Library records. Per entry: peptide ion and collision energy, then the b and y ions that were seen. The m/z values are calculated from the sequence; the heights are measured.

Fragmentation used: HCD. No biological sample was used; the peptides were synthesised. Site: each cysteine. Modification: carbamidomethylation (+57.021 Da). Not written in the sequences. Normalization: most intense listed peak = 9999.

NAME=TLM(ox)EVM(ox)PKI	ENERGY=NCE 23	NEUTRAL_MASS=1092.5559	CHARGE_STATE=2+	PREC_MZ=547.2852
|| ProductMz || I(rel) || Annotation ||
|| 132.10 || 282 || y1 ||
|| 215.14 || 4126 || b2 ||
|| 357.25 || 2744 || y3 ||
|| 440.22 || 5566 || y7++ ||
|| 481.74 || 387 || b8++ ||
|| 491.22 || 367 || b4 ||
|| 496.76 || 1205 || y8++ ||
|| 504.29 || 1277 || y4 ||
|| 590.29 || 604 || b5 ||
|| 603.35 || 796 || y5 ||
|| 732.40 || 3276 || y6 ||
|| 737.32 || 1515 || b6 ||
|| 879.43 || 9999 || y7 ||

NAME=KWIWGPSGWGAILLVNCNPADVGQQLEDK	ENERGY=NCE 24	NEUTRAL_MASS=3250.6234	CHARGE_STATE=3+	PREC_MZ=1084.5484
|| ProductMz || I(rel) || Annotation ||
|| 147.11 || 752 || y1 ||
|| 262.14 || 2883 || y2 ||
|| 315.18 || 241 || b2 ||
|| 391.18 || 2685 || y3 ||
|| 428.27 || 1399 || b3 ||
|| 504.27 || 2549 || y4 ||
|| 600.30 || 3203 || y11++ ||
|| 613.81 || 898 || b11++ ||
|| 614.34 || 2683 || b4 ||
|| 632.33 || 1965 || y5 ||
|| 657.32 || 922 || y12++ ||
|| 670.35 || 2234 || b12++ ||
|| 671.37 || 1787 || b5 ||
|| 726.89 || 3740 || b13++ ||
|| 737.34 || 1050 || y13++ ||
|| 760.38 || 643 || y6 ||
|| 783.43 || 3806 || b14++ ||
|| 794.36 || 1130 || y14++ ||
|| 817.41 || 9999 || y7 ||
|| 832.97 || 2469 || b15++ ||
|| 843.89 || 886 || y15++ ||
|| 855.45 || 364 || b7 ||
|| 889.99 || 1064 || b16++ ||
|| 900.43 || 709 || y16++ ||
|| 916.47 || 3210 || y8 ||
|| 956.98 || 560 || y17++ ||
|| 970.01 || 1625 || b17++ ||
|| 1013.52 || 962 || y18++ ||
|| 1027.03 || 1144 || b18++ ||
|| 1031.50 || 2729 || y9 ||
|| 1098.55 || 1272 || b9 ||
|| 1102.54 || 867 || y10 ||
|| 1168.59 || 1120 || b21++ ||
|| 1199.59 || 8359 || y11 ||
|| 1218.12 || 667 || b22++ ||
|| 1226.61 || 1080 || b11 ||
|| 1310.66 || 298 || b24++ ||
|| 1313.63 || 2340 || y12 ||
|| 1339.69 || 1943 || b12 ||
|| 1374.69 || 453 || b25++ ||
|| 1412.69 || 322 || y26++ ||
|| 1452.78 || 1893 || b13 ||
|| 1473.66 || 1274 || y13 ||
|| 1565.86 || 1229 || b14 ||
|| 1587.71 || 2683 || y14 ||
|| 1664.93 || 983 || b15 ||
|| 1686.78 || 816 || y15 ||
|| 1799.86 || 344 || y16 ||

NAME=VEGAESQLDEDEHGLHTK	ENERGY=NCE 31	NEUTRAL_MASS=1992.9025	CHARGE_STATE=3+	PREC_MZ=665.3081
|| ProductMz || I(rel) || Annotation ||
|| 147.11 || 1599 || y1 ||
|| 229.12 || 5126 || b2 ||
|| 248.16 || 1128 || y2 ||
|| 286.14 || 1531 || b3 ||
|| 357.18 || 707 || b4 ||
|| 385.22 || 833 || y3 ||
|| 411.22 || 226 || y7++ ||
|| 486.22 || 260 || b5 ||
|| 533.25 || 426 || y9++ ||
|| 555.32 || 1506 || y5 ||
|| 590.77 || 794 || y10++ ||
|| 647.31 || 2658 || y11++ ||
|| 692.38 || 1111 || y6 ||
|| 711.34 || 451 || y12++ ||
|| 754.85 || 3881 || y13++ ||
|| 819.37 || 2003 || y14++ ||
|| 821.43 || 855 || y7 ||
|| 854.89 || 803 || y15++ ||
|| 883.40 || 9999 || y16++ ||
|| 936.45 || 817 || y8 ||
|| 947.92 || 2871 || y17++ ||
|| 1065.50 || 859 || y9 ||
|| 1180.52 || 1749 || y10 ||
|| 1293.61 || 1191 || y11 ||
|| 1421.67 || 319 || y12 ||

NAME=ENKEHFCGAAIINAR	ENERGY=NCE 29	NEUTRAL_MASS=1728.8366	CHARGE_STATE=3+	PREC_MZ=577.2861
|| ProductMz || I(rel) || Annotation ||
|| 175.12 || 1826 || y1 ||
|| 244.09 || 841 || b2 ||
|| 246.16 || 567 || y2 ||
|| 360.20 || 3061 || y3 ||
|| 372.19 || 557 || b3 ||
|| 473.28 || 9999 || y4 ||
|| 546.78 || 1222 || y10++ ||
|| 572.75 || 1759 || b10++ ||
|| 586.37 || 7231 || y5 ||
|| 615.31 || 1615 || y11++ ||
|| 629.29 || 1263 || b11++ ||
|| 638.29 || 1759 || b5 ||
|| 657.40 || 6904 || y6 ||
|| 679.84 || 1688 || y12++ ||
|| 728.44 || 1977 || y7 ||
|| 743.88 || 2973 || y13++ ||
|| 785.46 || 4768 || y8 ||
|| 800.90 || 1369 || y14++ ||
|| 945.49 || 2340 || y9 ||
|| 1144.48 || 673 || b10 ||

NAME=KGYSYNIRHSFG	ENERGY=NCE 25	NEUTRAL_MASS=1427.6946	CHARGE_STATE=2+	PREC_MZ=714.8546
|| ProductMz || I(rel) || Annotation ||
|| 186.12 || 929 || b2 ||
|| 349.19 || 1907 || b3 ||
|| 436.22 || 1051 || b4 ||
|| 447.20 || 2536 || y4 ||
|| 560.29 || 3200 || b9++ ||
|| 599.28 || 1492 || b5 ||
|| 603.30 || 3022 || y5 ||
|| 603.80 || 7436 || b10++ ||
|| 622.30 || 3774 || y10++ ||
|| 650.81 || 9999 || y11++ ||
|| 677.34 || 6157 || b11++ ||
|| 716.38 || 1255 || y6 ||
|| 826.41 || 1169 || b7 ||
|| 830.43 || 3310 || y7 ||
|| 993.49 || 3440 || y8 ||
|| 1080.52 || 4499 || y9 ||
|| 1300.61 || 5019 || y11 ||

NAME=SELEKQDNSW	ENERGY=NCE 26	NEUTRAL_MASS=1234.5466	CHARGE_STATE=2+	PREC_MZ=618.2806
|| ProductMz || I(rel) || Annotation ||
|| 205.10 || 7446 || y1 ||
|| 217.08 || 9999 || b2 ||
|| 292.13 || 4919 || y2 ||
|| 330.17 || 2467 || b3 ||
|| 406.17 || 366 || y3 ||
|| 459.21 || 1537 || b4 ||
|| 472.72 || 470 || b8++ ||
|| 510.24 || 3073 || y8++ ||
|| 516.24 || 1931 || b9++ ||
|| 521.20 || 226 || y4 ||
|| 574.76 || 130 || y9++ ||
|| 649.26 || 652 || y5 ||
|| 715.36 || 856 || b6 ||
|| 777.35 || 3195 || y6 ||
|| 830.39 || 1283 || b7 ||
|| 906.40 || 3930 || y7 ||
|| 944.43 || 3388 || b8 ||
|| 1019.48 || 5673 || y8 ||
|| 1031.46 || 4931 || b9 ||

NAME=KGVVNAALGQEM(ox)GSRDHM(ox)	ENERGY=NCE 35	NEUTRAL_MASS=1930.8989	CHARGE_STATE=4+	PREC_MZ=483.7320
|| ProductMz || I(rel) || Annotation ||
|| 166.05 || 8734 || y1 ||
|| 186.12 || 364 || b2 ||
|| 240.10 || 200 || y6+++ ||
|| 249.66 || 857 || b5++ ||
|| 285.19 || 1031 || b3 ||
|| 303.11 || 1446 || y2 ||
|| 320.69 || 579 || b7++ ||
|| 359.65 || 361 || y6++ ||
|| 384.26 || 2754 || b4 ||
|| 418.14 || 296 || y3 ||
|| 431.52 || 389 || y11+++ ||
|| 433.17 || 622 || y7++ ||
|| 497.69 || 1665 || y8++ ||
|| 498.30 || 5483 || b5 ||
|| 561.72 || 803 || y9++ ||
|| 569.34 || 9999 || b6 ||
|| 574.24 || 440 || y4 ||
|| 590.23 || 7426 || y10++ ||
|| 640.38 || 6103 || b7 ||
|| 646.77 || 2927 || y11++ ||
|| 682.29 || 503 || y12++ ||
|| 718.29 || 1382 || y6 ||
|| 753.46 || 228 || b8 ||
|| 865.33 || 514 || y7 ||
|| 994.37 || 541 || y8 ||

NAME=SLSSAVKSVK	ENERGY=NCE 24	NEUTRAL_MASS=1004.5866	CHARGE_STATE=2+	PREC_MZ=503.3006
|| ProductMz || I(rel) || Annotation ||
|| 147.11 || 751 || y1 ||
|| 201.12 || 3960 || b2 ||
|| 246.18 || 110 || y2 ||
|| 288.16 || 934 || b3 ||
|| 333.21 || 609 || y3 ||
|| 359.73 || 217 || y7++ ||
|| 375.19 || 69 || b4 ||
|| 403.24 || 5141 || y8++ ||
|| 446.22 || 248 || b5 ||
|| 459.78 || 876 || y9++ ||
|| 461.31 || 378 || y4 ||
|| 545.29 || 194 || b6 ||
|| 560.38 || 922 || y5 ||
|| 631.41 || 908 || y6 ||
|| 673.39 || 72 || b7 ||
|| 718.45 || 2162 || y7 ||
|| 760.42 || 80 || b8 ||
|| 805.48 || 9999 || y8 ||
|| 859.49 || 516 || b9 ||

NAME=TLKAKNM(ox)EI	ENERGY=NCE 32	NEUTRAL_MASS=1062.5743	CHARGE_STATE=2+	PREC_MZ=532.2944
|| ProductMz || I(rel) || Annotation ||
|| 132.10 || 779 || y1 ||
|| 215.14 || 3676 || b2 ||
|| 402.23 || 1250 || b7++ ||
|| 414.27 || 1200 || b4 ||
|| 425.23 || 7763 || y7++ ||
|| 466.75 || 2345 || b8++ ||
|| 481.77 || 1597 || y8++ ||
|| 522.22 || 847 || y4 ||
|| 542.37 || 615 || b5 ||
|| 650.32 || 1968 || y5 ||
|| 721.35 || 7612 || y6 ||
|| 803.44 || 686 || b7 ||
|| 849.45 || 9999 || y7 ||
|| 932.49 || 564 || b8 ||

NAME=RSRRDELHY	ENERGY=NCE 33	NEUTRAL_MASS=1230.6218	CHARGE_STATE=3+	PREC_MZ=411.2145
|| ProductMz || I(rel) || Annotation ||
|| 182.08 || 7177 || y1 ||
|| 278.67 || 2976 || b4++ ||
|| 319.14 || 3598 || y2 ||
|| 336.19 || 9999 || b5++ ||
|| 400.24 || 1625 || b3 ||
|| 400.71 || 6962 || b6++ ||
|| 457.25 || 6967 || b7++ ||
|| 494.75 || 1312 || y7++ ||
|| 525.78 || 5082 || b8++ ||

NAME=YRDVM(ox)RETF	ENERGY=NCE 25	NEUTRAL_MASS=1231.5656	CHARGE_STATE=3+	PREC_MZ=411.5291
|| ProductMz || I(rel) || Annotation ||
|| 166.09 || 4055 || y1 ||
|| 218.10 || 236 || b3++ ||
|| 267.13 || 560 || y2 ||
|| 320.17 || 256 || b2 ||
|| 399.69 || 195 || y6++ ||
|| 419.21 || 651 || b6++ ||
|| 435.20 || 2502 || b3 ||
|| 483.73 || 2800 || b7++ ||
|| 534.25 || 9999 || b8++ ||
|| 535.26 || 2656 || y8++ ||
|| 552.28 || 1067 || y4 ||
|| 681.30 || 317 || b5 ||
|| 699.31 || 882 || y5 ||

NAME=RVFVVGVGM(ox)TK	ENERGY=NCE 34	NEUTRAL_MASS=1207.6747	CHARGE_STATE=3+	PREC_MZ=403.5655
|| ProductMz || I(rel) || Annotation ||
|| 147.11 || 1474 || y1 ||
|| 248.16 || 1250 || y2 ||
|| 256.18 || 1019 || b2 ||
|| 395.20 || 665 || y3 ||
|| 403.25 || 6074 || b3 ||
|| 452.22 || 3515 || y4 ||
|| 502.31 || 9999 || b4 ||
|| 551.29 || 677 || y5 ||
|| 601.38 || 582 || b5 ||
|| 608.31 || 4209 || y6 ||
|| 658.40 || 1767 || b6 ||
|| 707.38 || 411 || y7 ||

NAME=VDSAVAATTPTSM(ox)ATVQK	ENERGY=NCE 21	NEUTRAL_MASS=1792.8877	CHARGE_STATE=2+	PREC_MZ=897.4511
|| ProductMz || I(rel) || Annotation ||
|| 147.11 || 377 || y1 ||
|| 275.17 || 1145 || y2 ||
|| 373.17 || 2140 || b4 ||
|| 374.24 || 424 || y3 ||
|| 472.24 || 3225 || b5 ||
|| 543.28 || 2700 || b6 ||
|| 614.31 || 2680 || b7 ||
|| 711.37 || 538 || y14++ ||
|| 715.36 || 1343 || b8 ||
|| 746.89 || 391 || y15++ ||
|| 780.39 || 1344 || y7 ||
|| 816.41 || 1170 || b9 ||
|| 978.49 || 9999 || y9 ||
|| 1079.54 || 4943 || y10 ||
|| 1180.59 || 5434 || y11 ||
|| 1251.62 || 4279 || y12 ||
|| 1322.66 || 4738 || y13 ||
|| 1421.73 || 525 || y14 ||
|| 1519.73 || 426 || b16 ||

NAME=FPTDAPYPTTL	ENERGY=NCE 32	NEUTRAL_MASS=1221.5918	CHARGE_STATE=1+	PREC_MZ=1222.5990
|| ProductMz || I(rel) || Annotation ||
|| 233.15 || 1708 || y2 ||
|| 245.13 || 1012 || b2 ||
|| 334.20 || 663 || y3 ||
|| 346.18 || 394 || b3 ||
|| 431.25 || 9999 || y4 ||
|| 461.20 || 1844 || b4 ||
|| 532.24 || 3613 || b5 ||
|| 594.31 || 1096 || y5 ||
|| 629.29 || 1139 || b6 ||
|| 691.37 || 2727 || y6 ||
|| 762.40 || 831 || y7 ||
|| 792.36 || 1693 || b7 ||
|| 1075.53 || 482 || y10 ||